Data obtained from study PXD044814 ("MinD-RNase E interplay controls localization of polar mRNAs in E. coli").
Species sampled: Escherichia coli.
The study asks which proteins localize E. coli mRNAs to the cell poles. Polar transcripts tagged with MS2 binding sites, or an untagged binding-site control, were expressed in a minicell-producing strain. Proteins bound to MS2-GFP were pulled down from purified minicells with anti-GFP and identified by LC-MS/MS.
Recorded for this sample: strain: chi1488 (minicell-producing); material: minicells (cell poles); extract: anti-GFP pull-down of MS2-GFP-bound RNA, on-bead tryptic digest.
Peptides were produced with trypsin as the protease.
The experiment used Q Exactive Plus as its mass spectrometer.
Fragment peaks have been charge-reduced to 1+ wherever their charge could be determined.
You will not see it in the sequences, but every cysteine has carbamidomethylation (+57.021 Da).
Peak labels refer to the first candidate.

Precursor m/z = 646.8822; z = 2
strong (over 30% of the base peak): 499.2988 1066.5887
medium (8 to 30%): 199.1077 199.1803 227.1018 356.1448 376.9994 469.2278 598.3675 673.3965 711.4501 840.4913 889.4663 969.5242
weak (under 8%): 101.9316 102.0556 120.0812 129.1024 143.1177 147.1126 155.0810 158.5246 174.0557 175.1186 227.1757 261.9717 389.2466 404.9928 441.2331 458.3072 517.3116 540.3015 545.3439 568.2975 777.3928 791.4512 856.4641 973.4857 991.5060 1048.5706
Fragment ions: Imm-E 102.0556, y1 175.1186, int. PE-CO 199.1077, a2 199.1803, int. PE 227.1018, b2 227.1757, int. PEE 356.1448, int. IPEE 469.2278, y4 499.2988, int. PEELV 568.2975, y5 598.3675, y6 711.4501, y7 840.4913, y9-H2O 1048.5706, y9 1066.5887
Top candidate: LIPEELVPVQR
Conf.: 0.99
Runners-up: none close
PTMs: none
Calculated mass: 1291.7500 Da
Mass error: -0.1 ppm
Share of listed intensity explained: 74%
Bond coverage: 6 of 10
Source protein: Catalase HPII (katE, P21179)
Stretches of unproven order: P3-E4, P8-Q10